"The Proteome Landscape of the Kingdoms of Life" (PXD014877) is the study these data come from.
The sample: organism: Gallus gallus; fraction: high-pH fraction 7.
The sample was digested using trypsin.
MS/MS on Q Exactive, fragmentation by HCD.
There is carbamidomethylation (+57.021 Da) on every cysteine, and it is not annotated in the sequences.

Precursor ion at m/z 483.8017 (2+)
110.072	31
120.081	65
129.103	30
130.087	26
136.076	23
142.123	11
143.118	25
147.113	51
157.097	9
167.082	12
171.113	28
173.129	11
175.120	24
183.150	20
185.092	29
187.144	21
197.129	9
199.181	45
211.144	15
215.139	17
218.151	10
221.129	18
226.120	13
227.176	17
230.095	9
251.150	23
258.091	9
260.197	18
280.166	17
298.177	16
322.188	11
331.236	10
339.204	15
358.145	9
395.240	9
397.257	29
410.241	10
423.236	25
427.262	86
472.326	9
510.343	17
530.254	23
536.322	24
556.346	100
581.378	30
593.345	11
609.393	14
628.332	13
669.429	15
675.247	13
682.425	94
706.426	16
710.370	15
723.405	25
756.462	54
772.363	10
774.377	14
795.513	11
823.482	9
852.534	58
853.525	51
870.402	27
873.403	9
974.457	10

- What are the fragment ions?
  y1 147.113 | y2 218.151 | y3 331.236 | y5 556.346 | y6 669.429 | y7 756.462 | y8^2+ 427.262 | b2 211.144 | b3 298.177 | y1-18 129.103 | y1-17 130.087 | b3-18 280.166 | a2 183.150 | internal IPQ 339.204 | internal PQIA 410.241

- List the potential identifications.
  1) LPSIPQIAK - 99%

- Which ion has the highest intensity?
  m/z 556.346 corresponds to y5, i.e. the last 5 residues (PQIAK), charge 1+.